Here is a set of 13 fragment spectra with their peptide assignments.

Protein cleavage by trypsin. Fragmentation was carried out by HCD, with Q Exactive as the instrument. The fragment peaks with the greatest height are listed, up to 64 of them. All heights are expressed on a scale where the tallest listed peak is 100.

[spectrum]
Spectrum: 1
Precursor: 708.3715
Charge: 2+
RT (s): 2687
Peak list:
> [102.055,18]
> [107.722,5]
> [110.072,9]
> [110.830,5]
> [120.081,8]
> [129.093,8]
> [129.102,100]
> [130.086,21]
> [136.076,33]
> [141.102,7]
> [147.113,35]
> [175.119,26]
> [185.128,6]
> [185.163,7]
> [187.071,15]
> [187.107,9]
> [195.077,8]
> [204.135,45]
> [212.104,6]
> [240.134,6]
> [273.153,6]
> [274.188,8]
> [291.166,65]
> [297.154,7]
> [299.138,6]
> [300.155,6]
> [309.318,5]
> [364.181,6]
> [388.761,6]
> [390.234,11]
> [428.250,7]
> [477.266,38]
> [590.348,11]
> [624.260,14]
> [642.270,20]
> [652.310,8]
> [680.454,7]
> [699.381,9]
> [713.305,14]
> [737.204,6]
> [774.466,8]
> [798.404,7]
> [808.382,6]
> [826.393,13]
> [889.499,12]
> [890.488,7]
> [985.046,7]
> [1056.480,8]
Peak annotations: 147.113: y1, 204.135: y2, 291.166: y3, 390.234: y4, 477.266: y5, 590.348: y6, 774.466: y8, 889.499: y9, 642.270: b6, 713.305: b7, 826.393: b8, 129.102: y1-H2O, 130.086: y1-NH3, 187.107: y2-NH3, 273.153: y3-H2O, 195.077: b2-H2O, 624.260: b6-H2O, 808.382: b8-H2O, 185.128: internal-AL, 187.071: internal-GE, 300.155: internal-DAL, 428.250: internal-KDAL, 102.055: Imm-E
Best hit: (pyro)-QTGEKDALISVSGK
P(correct): 0.99
Precursor neutral mass: 1414.728 Da

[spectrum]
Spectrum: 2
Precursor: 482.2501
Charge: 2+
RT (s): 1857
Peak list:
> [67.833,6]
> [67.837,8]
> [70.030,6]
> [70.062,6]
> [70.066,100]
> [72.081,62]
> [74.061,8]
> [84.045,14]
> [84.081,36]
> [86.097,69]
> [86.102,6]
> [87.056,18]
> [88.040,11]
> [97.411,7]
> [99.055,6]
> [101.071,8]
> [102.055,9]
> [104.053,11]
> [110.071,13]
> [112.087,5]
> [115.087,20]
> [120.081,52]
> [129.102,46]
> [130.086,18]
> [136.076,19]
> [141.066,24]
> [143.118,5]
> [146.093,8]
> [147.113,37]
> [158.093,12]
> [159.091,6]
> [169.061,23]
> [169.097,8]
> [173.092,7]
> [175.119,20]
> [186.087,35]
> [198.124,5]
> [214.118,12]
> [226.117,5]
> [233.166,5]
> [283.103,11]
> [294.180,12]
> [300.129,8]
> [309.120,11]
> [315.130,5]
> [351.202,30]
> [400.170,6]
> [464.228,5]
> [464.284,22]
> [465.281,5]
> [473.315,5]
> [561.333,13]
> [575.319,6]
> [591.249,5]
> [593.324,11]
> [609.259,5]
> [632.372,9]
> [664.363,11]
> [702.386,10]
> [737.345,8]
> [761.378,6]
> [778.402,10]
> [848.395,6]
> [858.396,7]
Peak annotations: 147.113: y1, 294.180: y2, 351.202: y3, 464.284: y4, 593.324: y5, 664.363: y6, 778.402: y7, 186.087: b2, 300.129: b3, 129.102: y1-H2O, 130.086: y1-NH3, 575.319: y5-H2O, 761.378: y7-NH3, 169.061: b2-NH3, 283.103: b3-NH3, 158.093: a2, 315.130: internal-NAE, 84.045: Imm-E-H2O, 84.081: Imm-K-NH3, 86.097: Imm-L/I, 87.056: Imm-N, 102.055: Imm-E, 120.081: Imm-F
Best hit: ANNAELGFK
P(correct): 0.99
Precursor neutral mass: 962.486 Da

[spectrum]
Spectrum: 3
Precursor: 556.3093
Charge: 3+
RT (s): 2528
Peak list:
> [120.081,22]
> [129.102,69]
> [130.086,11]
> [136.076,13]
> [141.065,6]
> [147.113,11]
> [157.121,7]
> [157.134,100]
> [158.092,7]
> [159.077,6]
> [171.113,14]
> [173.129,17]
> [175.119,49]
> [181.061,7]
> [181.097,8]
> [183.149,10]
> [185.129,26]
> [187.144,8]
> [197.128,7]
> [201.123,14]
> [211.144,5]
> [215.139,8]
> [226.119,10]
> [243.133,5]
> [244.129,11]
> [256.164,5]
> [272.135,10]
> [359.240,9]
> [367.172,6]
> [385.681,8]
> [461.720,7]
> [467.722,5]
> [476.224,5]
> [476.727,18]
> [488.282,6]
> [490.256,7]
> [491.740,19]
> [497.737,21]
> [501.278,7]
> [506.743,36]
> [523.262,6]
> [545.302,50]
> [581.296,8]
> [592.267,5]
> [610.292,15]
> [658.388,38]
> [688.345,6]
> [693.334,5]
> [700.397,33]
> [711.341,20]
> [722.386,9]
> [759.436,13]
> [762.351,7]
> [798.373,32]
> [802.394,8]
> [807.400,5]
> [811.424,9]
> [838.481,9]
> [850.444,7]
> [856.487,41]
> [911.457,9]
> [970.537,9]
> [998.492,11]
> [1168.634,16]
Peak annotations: 175.119: y1, 359.240: y3, 488.282: y4, 545.302: y5, 658.388: y6, 759.436: y7, 856.487: y8, 970.537: y9, 1168.634: y11, 185.129: b2, 256.164: b3, 811.424: b8, 158.092: y1-NH3, 838.481: y8-H2O, 157.134: a2
Best hit: AIADKPTNPTLGEIAR
P(correct): 0.99
Precursor neutral mass: 1665.906 Da

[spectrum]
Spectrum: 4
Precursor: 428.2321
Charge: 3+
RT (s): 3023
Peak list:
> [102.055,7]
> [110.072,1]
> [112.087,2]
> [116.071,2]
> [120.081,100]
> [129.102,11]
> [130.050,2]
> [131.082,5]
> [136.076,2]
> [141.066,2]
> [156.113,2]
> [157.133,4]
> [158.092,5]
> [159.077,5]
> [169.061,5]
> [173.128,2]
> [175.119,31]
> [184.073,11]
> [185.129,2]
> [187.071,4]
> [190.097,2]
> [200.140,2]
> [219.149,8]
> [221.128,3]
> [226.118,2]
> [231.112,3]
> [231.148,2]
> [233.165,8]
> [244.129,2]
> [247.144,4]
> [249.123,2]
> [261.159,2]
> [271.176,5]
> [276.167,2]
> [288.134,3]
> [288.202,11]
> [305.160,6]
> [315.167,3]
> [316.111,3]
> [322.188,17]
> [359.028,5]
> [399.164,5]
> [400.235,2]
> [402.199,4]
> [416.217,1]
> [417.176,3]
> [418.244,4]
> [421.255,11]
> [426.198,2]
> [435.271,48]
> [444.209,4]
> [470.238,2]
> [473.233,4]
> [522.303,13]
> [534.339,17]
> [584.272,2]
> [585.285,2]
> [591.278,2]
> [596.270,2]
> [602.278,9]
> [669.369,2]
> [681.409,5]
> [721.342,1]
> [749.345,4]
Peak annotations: 175.119: y1, 288.202: y2, 435.271: y3, 534.339: y4, 681.409: y5, 159.077: b2, 402.199: b4, 473.233: b5, 602.278: b6, 749.345: b7, 158.092: y1-NH3, 271.176: y2-NH3, 418.244: y3-NH3, 141.066: b2-H2O, 584.272: b6-H2O, 131.082: a2, 187.071: internal-DA, 200.140: internal-AK, 219.149: internal-FV-CO, 233.165: internal-FI-CO, 244.129: internal-KD, 247.144: internal-FV, 261.159: internal-FI, 315.167: internal-AKD, 316.111: internal-DAE, 444.209: internal-KDAE, 102.055: Imm-E, 112.087: Imm-R-NH3, 120.081: Imm-F
Best hit: SAKDAEFVFIR
P(correct): 0.99
Precursor neutral mass: 1281.674 Da

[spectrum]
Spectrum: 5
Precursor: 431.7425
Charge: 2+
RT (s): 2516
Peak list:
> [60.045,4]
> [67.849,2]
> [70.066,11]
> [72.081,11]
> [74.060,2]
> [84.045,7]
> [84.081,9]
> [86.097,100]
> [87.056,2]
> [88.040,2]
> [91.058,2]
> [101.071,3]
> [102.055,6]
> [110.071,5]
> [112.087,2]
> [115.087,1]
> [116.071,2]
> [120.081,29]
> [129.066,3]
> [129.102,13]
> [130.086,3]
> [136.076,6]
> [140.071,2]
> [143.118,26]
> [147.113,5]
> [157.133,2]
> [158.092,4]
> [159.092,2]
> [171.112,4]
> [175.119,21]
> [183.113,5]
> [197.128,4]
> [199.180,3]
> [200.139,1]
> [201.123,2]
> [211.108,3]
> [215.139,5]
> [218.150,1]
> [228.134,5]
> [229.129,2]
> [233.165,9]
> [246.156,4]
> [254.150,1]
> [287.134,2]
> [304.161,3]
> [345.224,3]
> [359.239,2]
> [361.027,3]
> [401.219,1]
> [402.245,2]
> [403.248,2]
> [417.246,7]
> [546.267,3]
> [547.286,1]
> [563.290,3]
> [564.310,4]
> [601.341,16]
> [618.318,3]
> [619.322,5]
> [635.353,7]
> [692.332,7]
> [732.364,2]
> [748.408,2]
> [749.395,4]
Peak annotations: 175.119: y1, 304.161: y2, 417.246: y3, 564.310: y4, 635.353: y5, 749.395: y6, 228.134: b2, 158.092: y1-NH3, 287.134: y2-NH3, 547.286: y4-NH3, 618.318: y5-NH3, 732.364: y6-NH3, 211.108: b2-NH3, 200.139: a2, 84.045: Imm-E-H2O, 86.097: Imm-L/I, 87.056: Imm-N, 102.055: Imm-E, 112.087: Imm-R-NH3, 120.081: Imm-F
Best hit: LNAFLER
P(correct): 0.99
Precursor neutral mass: 861.470 Da

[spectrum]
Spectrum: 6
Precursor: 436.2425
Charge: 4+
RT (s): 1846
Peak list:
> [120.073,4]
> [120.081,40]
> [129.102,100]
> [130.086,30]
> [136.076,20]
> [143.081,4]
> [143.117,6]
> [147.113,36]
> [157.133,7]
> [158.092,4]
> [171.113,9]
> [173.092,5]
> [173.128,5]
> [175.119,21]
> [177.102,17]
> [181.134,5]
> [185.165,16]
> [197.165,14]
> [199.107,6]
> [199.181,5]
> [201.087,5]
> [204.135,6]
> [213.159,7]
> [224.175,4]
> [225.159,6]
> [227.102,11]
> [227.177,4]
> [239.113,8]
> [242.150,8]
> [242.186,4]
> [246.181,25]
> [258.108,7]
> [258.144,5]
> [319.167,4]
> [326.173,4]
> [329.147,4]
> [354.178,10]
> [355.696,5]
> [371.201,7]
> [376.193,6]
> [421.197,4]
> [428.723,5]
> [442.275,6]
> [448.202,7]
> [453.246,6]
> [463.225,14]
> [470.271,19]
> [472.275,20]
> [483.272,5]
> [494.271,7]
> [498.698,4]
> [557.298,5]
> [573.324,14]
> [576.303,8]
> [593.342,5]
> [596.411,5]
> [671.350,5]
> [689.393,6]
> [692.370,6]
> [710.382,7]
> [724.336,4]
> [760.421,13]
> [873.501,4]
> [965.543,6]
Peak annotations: 147.113: y1, 204.135: y2, 319.167: y3, 448.202: y4, 576.303: y5, 689.393: y6, 760.421: y7, 873.501: y8, 371.201: b4, 470.271: b5, 129.102: y1-H2O, 130.086: y1-NH3, 557.298: y11-NH3++, 120.081: b3-H2O++, 354.178: b4-NH3, 177.102: b4-H2O++, 453.246: b5-NH3, 442.275: a5, 242.150: internal-VAA, 258.108: internal-AEG, 329.147: internal-AAEG
Best hit: KAGNVAAEGAIALKEDGK
P(correct): 0.99
Precursor neutral mass: 1740.941 Da

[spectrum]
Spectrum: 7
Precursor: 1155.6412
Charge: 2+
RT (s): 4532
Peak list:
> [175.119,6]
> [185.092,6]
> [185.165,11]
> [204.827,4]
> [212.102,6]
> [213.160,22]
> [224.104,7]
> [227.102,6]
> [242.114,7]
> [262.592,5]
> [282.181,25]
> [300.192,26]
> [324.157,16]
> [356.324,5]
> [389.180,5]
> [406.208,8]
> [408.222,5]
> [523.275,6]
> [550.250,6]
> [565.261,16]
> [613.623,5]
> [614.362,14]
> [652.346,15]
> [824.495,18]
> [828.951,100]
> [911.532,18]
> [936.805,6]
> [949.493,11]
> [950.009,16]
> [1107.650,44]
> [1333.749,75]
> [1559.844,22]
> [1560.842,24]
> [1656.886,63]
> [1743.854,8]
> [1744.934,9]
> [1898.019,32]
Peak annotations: 175.119: y1, 614.362: y5, 824.495: y7, 911.532: y8, 1107.650: y10, 1333.749: y12, 1559.844: y14, 1656.886: y15, 828.951: y15++, 1898.019: y18, 213.160: b2, 300.192: b3, 282.181: b3-H2O, 185.165: a2, 185.092: internal-SP, 224.104: internal-PGS-H2O, 227.102: internal-PE, 242.114: internal-PGS, 324.157: internal-PPE, 550.250: internal-PPEPE, 565.261: internal-PGSPPE, 1560.842: y14 isotope
Best hit: VLSLPGSPPEPEPVSPLPTQLR
P(correct): 0.99
Precursor neutral mass: 2309.268 Da

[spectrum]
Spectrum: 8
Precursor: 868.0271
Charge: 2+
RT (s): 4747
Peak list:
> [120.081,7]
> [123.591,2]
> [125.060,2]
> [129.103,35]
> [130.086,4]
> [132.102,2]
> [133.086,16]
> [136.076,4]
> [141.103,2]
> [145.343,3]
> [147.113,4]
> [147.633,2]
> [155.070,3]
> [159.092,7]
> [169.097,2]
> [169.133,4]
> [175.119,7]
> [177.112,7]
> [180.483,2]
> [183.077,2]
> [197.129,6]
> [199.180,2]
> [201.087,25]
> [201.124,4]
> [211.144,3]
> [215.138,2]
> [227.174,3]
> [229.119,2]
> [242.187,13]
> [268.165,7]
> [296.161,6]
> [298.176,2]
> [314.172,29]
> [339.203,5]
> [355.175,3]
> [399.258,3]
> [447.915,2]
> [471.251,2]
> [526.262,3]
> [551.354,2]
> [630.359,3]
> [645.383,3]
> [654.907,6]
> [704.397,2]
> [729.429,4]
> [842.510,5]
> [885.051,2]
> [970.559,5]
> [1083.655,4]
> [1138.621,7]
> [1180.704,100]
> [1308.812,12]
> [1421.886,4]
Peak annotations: 175.119: y1, 630.359: y6, 729.429: y7, 842.510: y8, 1083.655: y10, 1180.704: y11, 1308.812: y12, 654.907: y12++, 1421.886: y13, 201.087: b2, 314.172: b3, 183.077: b2-H2O, 296.161: b3-H2O, 199.180: internal-LL-CO, 201.124: internal-VE-CO, 211.144: internal-PL, 227.174: internal-LL, 229.119: internal-VE, 242.187: internal-LK, 339.203: internal-PLQ, 551.354: internal-PLQLV
Best hit: EALLKPLQLVAGVVER
P(correct): 0.99
Precursor neutral mass: 1734.040 Da

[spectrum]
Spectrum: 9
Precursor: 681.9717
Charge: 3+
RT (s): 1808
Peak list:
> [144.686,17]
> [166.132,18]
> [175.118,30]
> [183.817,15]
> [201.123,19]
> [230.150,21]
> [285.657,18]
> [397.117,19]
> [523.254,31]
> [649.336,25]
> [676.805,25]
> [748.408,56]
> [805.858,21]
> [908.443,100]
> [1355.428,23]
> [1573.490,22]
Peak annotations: 175.118: y1, 649.336: y5, 748.408: y6, 908.443: y7, 523.254: y8++, 676.805: y11++, 805.858: y13++, 230.150: internal-TK
Best hit: GM(ox)TKEEYGSHC(cam)VQQFAR
P(correct): 0.90
Precursor neutral mass: 2042.893 Da

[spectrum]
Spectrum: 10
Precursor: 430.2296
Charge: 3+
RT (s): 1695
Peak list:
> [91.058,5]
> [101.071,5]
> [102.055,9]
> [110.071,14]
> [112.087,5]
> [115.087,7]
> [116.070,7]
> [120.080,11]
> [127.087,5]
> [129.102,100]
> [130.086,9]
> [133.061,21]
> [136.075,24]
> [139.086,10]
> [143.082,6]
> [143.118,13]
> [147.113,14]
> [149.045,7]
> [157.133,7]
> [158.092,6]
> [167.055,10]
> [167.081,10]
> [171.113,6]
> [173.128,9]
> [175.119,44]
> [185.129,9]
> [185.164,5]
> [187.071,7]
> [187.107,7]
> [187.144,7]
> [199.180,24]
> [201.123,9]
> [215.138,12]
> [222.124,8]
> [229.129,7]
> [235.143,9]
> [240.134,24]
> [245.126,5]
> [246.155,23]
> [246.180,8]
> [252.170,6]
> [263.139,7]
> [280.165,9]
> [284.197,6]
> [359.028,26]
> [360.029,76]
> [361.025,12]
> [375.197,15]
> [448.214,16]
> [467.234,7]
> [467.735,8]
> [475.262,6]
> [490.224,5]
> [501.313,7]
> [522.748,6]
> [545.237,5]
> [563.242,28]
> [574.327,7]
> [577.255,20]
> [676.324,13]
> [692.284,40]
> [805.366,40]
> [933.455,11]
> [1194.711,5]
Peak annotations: 175.119: y1, 246.155: y2, 375.197: y3, 490.224: y4, 577.255: y5, 692.284: y6, 805.366: y7, 933.455: y8, 467.234: y8++, 158.092: y1-NH3, 229.129: y2-NH3, 522.748: y9-H2O++, 199.180: a2, 102.055: Imm-E, 112.087: Imm-R-NH3
Best hit: IIEKLDSDEAR
P(correct): 0.99
Precursor neutral mass: 1287.667 Da

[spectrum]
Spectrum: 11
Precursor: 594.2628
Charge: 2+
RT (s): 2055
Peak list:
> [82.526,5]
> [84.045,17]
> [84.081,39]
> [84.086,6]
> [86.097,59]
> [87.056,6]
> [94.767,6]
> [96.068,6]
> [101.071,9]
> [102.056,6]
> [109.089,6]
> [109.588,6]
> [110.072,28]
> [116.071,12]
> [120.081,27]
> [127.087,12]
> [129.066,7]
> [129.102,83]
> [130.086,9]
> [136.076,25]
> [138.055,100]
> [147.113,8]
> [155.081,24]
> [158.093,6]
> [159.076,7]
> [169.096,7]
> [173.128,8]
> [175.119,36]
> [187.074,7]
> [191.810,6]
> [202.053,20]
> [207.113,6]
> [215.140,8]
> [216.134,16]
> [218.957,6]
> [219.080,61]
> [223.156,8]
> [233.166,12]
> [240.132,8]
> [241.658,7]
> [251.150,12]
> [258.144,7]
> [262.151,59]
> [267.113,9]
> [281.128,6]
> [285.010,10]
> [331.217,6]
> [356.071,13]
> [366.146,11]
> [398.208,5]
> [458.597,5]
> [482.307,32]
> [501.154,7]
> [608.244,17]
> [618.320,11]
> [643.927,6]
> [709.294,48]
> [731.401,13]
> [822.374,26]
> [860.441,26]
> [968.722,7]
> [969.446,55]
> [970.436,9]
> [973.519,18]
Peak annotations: 175.119: y1, 262.151: y2, 608.244: y5, 709.294: y6, 822.374: y7, 969.446: y8, 219.080: b2, 366.146: b3, 158.093: y1-NH3, 155.081: b2-CH4SO, 86.097: Imm-L/I, 120.081: Imm-F
Best hit: AM(ox)FITC(cam)ADSR
P(correct): 0.99
Precursor neutral mass: 1186.511 Da

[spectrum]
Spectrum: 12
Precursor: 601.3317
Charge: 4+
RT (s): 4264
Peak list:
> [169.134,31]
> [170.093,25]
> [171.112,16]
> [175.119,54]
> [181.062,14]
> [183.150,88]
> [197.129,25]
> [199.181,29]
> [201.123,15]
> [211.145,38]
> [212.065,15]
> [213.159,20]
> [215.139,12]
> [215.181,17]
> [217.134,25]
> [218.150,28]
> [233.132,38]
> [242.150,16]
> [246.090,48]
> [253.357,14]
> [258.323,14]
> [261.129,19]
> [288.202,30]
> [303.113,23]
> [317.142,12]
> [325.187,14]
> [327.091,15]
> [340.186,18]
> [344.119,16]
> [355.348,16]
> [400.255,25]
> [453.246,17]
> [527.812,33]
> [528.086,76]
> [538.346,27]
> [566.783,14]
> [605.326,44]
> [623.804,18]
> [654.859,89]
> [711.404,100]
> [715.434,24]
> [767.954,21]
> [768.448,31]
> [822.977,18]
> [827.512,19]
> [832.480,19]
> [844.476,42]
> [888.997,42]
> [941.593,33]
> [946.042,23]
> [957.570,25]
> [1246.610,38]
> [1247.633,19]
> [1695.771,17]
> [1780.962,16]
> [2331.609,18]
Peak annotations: 175.119: y1, 538.346: y4, 605.326: y10++, 654.859: y11++, 711.404: y12++, 767.954: y13++, 888.997: y15++, 246.090: b2, 303.113: b3, 822.977: y14-H2O++, 325.187: internal-PIN, 453.246: internal-PINQ
Best hit: NMGLPINQLIVATNRNDILHR
P(correct): 0.90
Precursor neutral mass: 2401.298 Da

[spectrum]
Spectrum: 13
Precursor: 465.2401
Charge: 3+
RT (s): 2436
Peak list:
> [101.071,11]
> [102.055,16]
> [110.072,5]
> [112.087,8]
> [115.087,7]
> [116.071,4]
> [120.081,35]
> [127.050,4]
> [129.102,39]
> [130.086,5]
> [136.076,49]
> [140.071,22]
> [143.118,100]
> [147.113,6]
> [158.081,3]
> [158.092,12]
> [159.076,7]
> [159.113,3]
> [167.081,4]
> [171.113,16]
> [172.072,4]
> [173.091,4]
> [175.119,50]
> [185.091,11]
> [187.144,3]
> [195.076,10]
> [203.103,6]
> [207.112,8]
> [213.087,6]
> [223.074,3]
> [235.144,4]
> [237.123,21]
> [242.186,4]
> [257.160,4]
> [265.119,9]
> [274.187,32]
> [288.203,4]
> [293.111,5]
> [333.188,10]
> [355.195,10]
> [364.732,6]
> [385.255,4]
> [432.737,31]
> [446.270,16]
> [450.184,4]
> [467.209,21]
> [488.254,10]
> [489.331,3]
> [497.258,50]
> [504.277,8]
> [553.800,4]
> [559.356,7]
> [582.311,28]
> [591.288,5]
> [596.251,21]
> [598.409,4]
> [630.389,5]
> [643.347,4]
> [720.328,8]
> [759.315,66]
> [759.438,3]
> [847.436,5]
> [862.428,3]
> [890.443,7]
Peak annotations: 175.119: y1, 274.187: y2, 504.277: y4, 432.737: y7++, 497.258: y8++, 553.800: y9++, 582.311: y10++, 890.443: b8, 158.092: y1-NH3, 257.160: y2-NH3, 643.347: y5-NH3, 847.436: y7-NH3, 488.254: y8-H2O++, 213.087: b2-H2O, 102.055: a1, 203.103: a2, 112.087: Imm-R-NH3, 120.081: Imm-F
Best hit: ETGIEGFRTEVR
P(correct): 0.99
Precursor neutral mass: 1392.698 Da